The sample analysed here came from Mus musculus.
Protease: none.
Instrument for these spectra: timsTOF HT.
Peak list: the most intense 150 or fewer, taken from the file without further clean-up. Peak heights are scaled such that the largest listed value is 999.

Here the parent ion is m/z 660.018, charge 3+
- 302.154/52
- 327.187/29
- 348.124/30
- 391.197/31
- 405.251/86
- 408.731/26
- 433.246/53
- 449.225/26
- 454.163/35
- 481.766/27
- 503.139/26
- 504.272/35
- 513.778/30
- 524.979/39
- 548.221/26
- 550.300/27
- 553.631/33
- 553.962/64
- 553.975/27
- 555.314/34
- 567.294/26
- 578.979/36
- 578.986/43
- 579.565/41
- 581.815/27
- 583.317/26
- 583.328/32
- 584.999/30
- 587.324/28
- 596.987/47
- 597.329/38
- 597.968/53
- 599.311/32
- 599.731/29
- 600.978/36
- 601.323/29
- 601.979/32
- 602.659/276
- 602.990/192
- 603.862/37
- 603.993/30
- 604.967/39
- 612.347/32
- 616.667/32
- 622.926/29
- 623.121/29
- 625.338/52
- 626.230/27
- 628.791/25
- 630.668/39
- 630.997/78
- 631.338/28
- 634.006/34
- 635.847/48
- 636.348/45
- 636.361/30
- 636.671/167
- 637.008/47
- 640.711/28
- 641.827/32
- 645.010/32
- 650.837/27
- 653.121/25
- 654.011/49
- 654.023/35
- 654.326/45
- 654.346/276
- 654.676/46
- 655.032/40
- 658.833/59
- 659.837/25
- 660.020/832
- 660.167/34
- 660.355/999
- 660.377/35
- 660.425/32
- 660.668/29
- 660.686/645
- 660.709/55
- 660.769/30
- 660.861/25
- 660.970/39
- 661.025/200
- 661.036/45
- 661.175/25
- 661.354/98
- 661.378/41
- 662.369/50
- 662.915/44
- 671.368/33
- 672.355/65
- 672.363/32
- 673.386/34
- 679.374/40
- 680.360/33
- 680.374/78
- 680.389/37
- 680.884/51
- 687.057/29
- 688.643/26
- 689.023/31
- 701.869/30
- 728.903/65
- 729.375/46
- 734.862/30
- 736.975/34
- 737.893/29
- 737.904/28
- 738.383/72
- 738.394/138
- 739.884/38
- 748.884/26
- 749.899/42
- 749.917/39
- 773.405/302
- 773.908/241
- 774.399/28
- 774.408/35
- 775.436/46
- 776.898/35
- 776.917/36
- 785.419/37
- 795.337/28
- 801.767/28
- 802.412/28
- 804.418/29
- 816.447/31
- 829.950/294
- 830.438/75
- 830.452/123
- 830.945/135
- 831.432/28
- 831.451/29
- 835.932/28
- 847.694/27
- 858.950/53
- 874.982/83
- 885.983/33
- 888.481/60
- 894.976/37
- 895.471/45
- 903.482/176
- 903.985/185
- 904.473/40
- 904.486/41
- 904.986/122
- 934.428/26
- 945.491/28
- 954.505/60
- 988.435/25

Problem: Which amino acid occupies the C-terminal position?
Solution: A, that is, alanine.

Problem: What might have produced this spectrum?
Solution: ATFIADHIRHHAKYLNA
P(correct): 99%

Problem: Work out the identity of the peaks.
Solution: 679.374 (y6); 816.447 (y7); 680.374 (y11^2); 737.893 (y12^2); 773.405 (y13^2); 829.950 (y14^2); 553.631 (y14^3); 903.482 (y15^2); 602.659 (y15^3); 433.246 (b4); 504.272 (b5); 581.815 (b10^2); 749.899 (b13^2); 729.375 (y12-17^2); 894.976 (y15-17^2); 945.491 (y16-17^2); 302.154 (b3-18); 641.827 (b11-17^2); 405.251 (a4); 654.011 (parent-18^3); 654.346 (parent-17^3); 660.020 (parent^3); 391.197 (int(YLN)); 553.962 (y14^3 iso1); 602.990 (y15^3 iso1); 654.676 (parent-17^3 iso1); 660.355 (parent^3 iso1); 773.908 (y13^2 iso1); 774.408 (y13^2 iso2); 830.452 (y14^2 iso1); 895.471 (y15-17^2 iso1); 903.985 (y15^2 iso1); 904.486 (y15^2 iso2)